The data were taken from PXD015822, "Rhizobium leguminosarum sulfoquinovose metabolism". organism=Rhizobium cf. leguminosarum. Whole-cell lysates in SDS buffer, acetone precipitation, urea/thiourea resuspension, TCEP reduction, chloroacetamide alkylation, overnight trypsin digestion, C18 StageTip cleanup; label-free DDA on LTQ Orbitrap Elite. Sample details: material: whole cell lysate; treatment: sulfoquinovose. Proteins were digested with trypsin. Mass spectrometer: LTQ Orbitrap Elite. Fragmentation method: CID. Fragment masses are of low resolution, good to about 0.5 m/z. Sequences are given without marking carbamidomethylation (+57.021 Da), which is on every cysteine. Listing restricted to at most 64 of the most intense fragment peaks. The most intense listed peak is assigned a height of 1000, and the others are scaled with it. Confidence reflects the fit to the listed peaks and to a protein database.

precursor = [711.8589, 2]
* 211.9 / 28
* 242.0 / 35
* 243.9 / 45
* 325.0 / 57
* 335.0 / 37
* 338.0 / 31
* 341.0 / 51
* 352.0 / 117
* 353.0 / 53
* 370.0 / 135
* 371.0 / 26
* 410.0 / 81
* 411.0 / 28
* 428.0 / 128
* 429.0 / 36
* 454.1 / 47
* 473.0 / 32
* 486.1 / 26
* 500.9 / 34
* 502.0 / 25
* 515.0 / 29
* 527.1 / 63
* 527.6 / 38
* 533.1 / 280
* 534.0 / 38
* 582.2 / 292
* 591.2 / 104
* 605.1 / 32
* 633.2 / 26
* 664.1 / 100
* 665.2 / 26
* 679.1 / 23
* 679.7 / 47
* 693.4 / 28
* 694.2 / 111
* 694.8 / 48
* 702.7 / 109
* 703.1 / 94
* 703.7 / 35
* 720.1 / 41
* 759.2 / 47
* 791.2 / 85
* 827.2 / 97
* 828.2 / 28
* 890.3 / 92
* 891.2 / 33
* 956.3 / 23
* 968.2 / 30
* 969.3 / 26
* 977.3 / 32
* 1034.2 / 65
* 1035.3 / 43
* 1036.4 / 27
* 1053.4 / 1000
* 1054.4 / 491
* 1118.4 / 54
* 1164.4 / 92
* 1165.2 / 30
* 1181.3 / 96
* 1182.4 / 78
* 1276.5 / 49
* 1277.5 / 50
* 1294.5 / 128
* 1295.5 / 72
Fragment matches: b2 = 242.0; b3-H2O = 352.0; b3 = 370.0; b3 isotope = 371.0; y5-H2O = 515.0; y9++ = 527.1; y5 = 533.1; y5 isotope = 534.0; y10-H2O++ = 582.2; y10++ = 591.2; y6 = 664.1; y6 isotope = 665.2; precursor-H2O++ = 702.7; b6 = 759.2; y7 = 827.2; y7 isotope = 828.2; b7 = 890.3; b7 isotope = 891.2; y8 = 956.3; y9 = 1053.4; y9 isotope = 1054.4; b9 = 1118.4; y10-NH3 = 1164.4; y10-NH3 isotope = 1165.2; y10 = 1181.3; y10 isotope = 1182.4; y11-NH3 = 1277.5; y11 = 1294.5; y11 isotope = 1295.5
Proposed sequence: KLQPEYMPMGTK - 99%
PTMs: none; Elemental formula: C63H103N15O18S2; Calculated mass: 1421.7047 Da; Precursor error: -1.0 ppm; Intensity explained: 70%; Backbone bonds with an ion: 8 of 11; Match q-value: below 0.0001; Order not fixed by the main ion series: P8-M9, G10-K12